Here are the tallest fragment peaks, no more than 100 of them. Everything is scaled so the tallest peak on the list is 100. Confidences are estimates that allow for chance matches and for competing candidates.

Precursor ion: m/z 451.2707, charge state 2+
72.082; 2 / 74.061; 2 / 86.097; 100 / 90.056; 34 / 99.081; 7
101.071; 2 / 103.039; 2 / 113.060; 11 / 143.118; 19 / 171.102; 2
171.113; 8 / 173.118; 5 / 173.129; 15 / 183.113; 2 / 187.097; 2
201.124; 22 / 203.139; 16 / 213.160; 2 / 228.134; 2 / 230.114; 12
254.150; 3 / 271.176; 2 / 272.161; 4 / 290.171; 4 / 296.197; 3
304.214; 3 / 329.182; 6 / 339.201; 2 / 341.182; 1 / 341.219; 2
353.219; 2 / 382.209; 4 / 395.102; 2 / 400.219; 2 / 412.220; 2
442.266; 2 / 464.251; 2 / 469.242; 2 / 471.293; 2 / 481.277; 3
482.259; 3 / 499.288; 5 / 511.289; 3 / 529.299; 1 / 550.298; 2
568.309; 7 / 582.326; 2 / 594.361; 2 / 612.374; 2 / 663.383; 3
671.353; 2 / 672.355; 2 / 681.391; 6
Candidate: GLTQVLSLA, 99%
PTMs: none
Monoisotopic mass: 900.5280 Da
Explained intensity: 81%
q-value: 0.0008
Source protein: Polyribonucleotide nucleotidyltransferase (pnp, P72659)
Protein positions: 356-364
Taxon: Synechocystis sp.
Cleavage: one end was not made by the enzyme
Order not fixed by the main ion series: G1-L2
Peak identities: 72.082 is V immonium | 74.061 is T immonium | 86.097 is L/I immonium | 90.056 is y1 | 101.071 is Q immonium | 143.118 is a2 | 171.113 is b2 | 173.129 is internal LS-CO | 183.113 is internal LS-H2O | 201.124 is internal LS | 203.139 is y2 | 213.160 is internal VL | 228.134 is internal QV | 230.114 is internal TQ | 254.150 is b3-H2O | 272.161 is b3 | 290.171 is y3 | 329.182 is internal TQV | 341.219 is internal QVL | 382.209 is b4-H2O | 400.219 is b4 | 442.266 is precursor-H2O++ | 471.293 is a5 | 481.277 is b5-H2O | 482.259 is b5-NH3 | 499.288 is b5 | 594.361 is b6-H2O | 612.374 is b6 | 681.391 is b7-H2O

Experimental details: The analysed material came from Synechocystis sp. PCC 6803 substr. GT-I. Recorded for this sample: strain: PCC 6803 substrain GT-I; material: cells; medium: BG-11; setting: turbidostat photobioreactor, artificial day-night light regime, 7% CO2. Proteolysis: trypsin. Instrument: Q Exactive HF; fragmentation: HCD.